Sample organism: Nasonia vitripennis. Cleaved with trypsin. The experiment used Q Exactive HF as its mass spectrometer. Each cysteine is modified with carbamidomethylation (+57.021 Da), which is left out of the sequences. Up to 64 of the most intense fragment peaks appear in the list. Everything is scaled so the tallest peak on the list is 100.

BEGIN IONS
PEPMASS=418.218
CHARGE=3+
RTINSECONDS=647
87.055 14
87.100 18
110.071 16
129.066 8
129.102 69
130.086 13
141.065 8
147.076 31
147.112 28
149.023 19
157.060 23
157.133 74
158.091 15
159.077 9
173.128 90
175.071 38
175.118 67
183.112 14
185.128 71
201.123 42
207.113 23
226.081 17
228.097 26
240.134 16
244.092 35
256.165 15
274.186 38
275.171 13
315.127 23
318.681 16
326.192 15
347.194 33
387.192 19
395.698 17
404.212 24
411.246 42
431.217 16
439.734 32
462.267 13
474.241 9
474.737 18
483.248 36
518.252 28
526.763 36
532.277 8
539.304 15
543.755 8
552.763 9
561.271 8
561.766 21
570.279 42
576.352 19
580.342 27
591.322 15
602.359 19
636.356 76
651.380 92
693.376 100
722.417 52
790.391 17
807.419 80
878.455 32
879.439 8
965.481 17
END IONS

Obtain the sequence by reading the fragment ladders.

The 3+ precursor at m/z 418.218 corresponds to a neutral mass of 1251.632 Da.

y-ion ladder, read starting at the C-terminus, from H2O plus a proton (19.018):
y1 175.118: +156.100 = R
y2 274.186: +99.068 = V
y3 411.246: +137.060 = H
y4 539.304: +128.058 = Q
y5 636.356: +97.052 = P
y6 693.376: +57.020 = G
y7 807.419: +114.043 = N
y8 878.455: +71.036 = A
y9 965.481: +87.026 = S
MH+ - last y ion: 287.16 = a gap (could be M + R, in either order)

These steps get as far as <287.16>SANGPQHVR, leaving the gaps open.

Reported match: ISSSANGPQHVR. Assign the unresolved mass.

287.16 Da is ISS, whose residues add up to 287.148.
Total: 1251.632 Da calculated, 1251.632 Da from the precursor.

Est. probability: 99%
Peaks accounted for: 693.38 [y6]; 173.13 [a2]; 807.42 [y7]; 636.36 [y5]; 175.12 [y1]; 411.25 [y3]; 201.12 [b2]; 570.28 [y11(2+)]; 274.19 [y2]; 175.07 [SS internal]; 483.25 [y9(2+)]; 526.76 [y10(2+)]; 347.19 [y6(2+)]; 878.46 [y8]; 439.73 [y8(2+)]; 147.08 [SS-CO internal]; 518.25 [y10-NH3(2+)]; 404.21 [y7(2+)]; 157.06 [SS-H2O internal]; 561.77 [y11-NH3(2+)]; 474.74 [y9-NH3(2+)]; 790.39 [y7-NH3]; 965.48 [y9]; 395.70 [y7-NH3(2+)]; 431.22 [y8-NH3(2+)]; 318.68 [y5(2+)]; 110.07 [H immonium]; 539.30 [y4]; 158.09 [y1-NH3]; 183.11 [b2-H2O]; 87.06 [N immonium]; 159.08 [SA internal]; 474.24 [y9-H2O(2+)]; 561.27 [y11-H2O(2+)]; 141.07 [SA-H2O internal]
Likely co-fragmented peptide: LAAYAAKK (2+), giving 147.11 [y1]; 185.13 [b2]; 256.17 [b3]; 580.34 [y5]; 651.38 [y6]; 722.42 [y7]